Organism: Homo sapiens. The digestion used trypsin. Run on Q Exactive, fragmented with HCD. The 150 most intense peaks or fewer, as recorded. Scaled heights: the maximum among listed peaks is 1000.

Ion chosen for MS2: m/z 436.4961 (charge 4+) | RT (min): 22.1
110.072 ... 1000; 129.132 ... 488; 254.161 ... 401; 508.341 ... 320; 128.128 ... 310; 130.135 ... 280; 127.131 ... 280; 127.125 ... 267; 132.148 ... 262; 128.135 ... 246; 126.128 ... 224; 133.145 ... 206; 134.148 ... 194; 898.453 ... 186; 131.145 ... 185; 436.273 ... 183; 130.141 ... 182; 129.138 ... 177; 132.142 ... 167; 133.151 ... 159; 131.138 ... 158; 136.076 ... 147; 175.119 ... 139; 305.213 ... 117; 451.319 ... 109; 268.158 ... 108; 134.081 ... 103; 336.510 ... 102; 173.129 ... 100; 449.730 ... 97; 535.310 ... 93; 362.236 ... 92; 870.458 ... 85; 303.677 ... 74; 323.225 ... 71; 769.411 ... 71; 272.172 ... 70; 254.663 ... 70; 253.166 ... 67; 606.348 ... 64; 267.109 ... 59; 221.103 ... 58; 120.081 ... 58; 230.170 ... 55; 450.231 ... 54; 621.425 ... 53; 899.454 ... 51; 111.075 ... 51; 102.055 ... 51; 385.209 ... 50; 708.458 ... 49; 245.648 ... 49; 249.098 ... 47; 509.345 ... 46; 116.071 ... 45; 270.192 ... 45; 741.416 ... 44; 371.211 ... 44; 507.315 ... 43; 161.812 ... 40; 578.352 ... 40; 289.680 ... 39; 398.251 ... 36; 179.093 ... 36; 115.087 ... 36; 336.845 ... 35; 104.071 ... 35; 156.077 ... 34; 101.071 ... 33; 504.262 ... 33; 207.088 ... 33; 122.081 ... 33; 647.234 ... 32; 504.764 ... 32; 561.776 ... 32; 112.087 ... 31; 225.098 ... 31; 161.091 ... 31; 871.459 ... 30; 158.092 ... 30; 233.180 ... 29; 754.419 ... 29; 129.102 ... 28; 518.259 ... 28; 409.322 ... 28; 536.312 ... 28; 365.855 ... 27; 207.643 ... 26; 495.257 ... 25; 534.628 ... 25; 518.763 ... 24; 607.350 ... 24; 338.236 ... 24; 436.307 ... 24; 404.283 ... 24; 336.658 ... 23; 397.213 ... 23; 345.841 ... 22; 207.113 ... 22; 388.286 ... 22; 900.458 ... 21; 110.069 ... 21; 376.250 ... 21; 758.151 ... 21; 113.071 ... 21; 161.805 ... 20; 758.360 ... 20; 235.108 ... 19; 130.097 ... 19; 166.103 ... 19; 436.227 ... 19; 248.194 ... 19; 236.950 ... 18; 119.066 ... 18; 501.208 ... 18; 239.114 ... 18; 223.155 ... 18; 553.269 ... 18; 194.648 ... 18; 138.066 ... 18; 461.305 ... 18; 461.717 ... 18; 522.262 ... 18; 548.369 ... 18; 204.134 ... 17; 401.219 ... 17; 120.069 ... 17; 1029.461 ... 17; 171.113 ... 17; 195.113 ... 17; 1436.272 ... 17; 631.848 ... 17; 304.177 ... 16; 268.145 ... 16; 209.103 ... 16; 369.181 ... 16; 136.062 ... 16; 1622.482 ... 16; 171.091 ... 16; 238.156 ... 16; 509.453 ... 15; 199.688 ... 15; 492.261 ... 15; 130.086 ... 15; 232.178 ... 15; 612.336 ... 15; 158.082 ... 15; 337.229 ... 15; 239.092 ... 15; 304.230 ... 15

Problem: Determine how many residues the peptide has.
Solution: The peptide is 12 residues long.

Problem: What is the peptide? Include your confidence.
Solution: LRQHAYEHSLGK[TMTpro]
Posterior probability: 99%

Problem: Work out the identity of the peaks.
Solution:
- immonium Q, 101.071
- immonium E, 102.055
- immonium H, 110.072
- immonium H isotope, 111.075
- immonium R-NH3, 112.087
- reporter ion, 126.128
- reporter ion, 127.125
- reporter ion, 127.131
- reporter ion, 128.128
- reporter ion, 128.135
- reporter ion, 129.132
- reporter ion, 129.138
- reporter ion, 130.135
- reporter ion, 130.141
- reporter ion, 131.138
- reporter ion, 131.145
- reporter ion, 132.142
- reporter ion, 132.148
- reporter ion, 133.145
- reporter ion, 133.151
- reporter ion, 134.148
- immonium Y, 136.076
- int(LG), 171.113
- int(HS-H2O), 207.088
- int(AY-CO), 207.113
- int(HA), 209.103
- int(HS), 225.098
- int(AY), 235.108
- int(EH-CO), 239.114
- int(EH-H2O), 249.098
- b2-NH3, 253.166
- int(EH), 267.109
- b4++, 268.158
- b2, 270.192
- b5++, 303.677
- b5++ isotope, 304.177
- cleaved tag, 305.213
- b8+++, 345.841
- b6++, 385.209
- b3, 398.251
- b7++, 449.730
- b7++ isotope, 450.231
- y1, 451.319
- int(HAYE), 501.208
- a4, 507.315
- y2, 508.341
- y2 isotope, 509.345
- b8++, 518.259
- b8++ isotope, 518.763
- b4, 535.310
- b4 isotope, 536.312
- b9++, 561.776
- a5, 578.352
- b5, 606.348
- b5 isotope, 607.350
- y3, 621.425
- y4, 708.458
- a6, 741.416
- b6, 769.411
- a7, 870.458
- a7 isotope, 871.459
- b7, 898.453
- b7 isotope, 899.454
- b7 2nd isotope, 900.458

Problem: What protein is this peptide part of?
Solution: Perilipin-3 (PLIN3, O60664), residues 246 to 257.

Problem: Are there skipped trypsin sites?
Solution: No cut occurred after R2, so the count is 1.

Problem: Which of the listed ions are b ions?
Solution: b2, b3, b4, b5, b6, b7, b8 and b9.

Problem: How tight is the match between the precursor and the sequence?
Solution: Theoretical m/z 436.4960; mass error +0.3 ppm.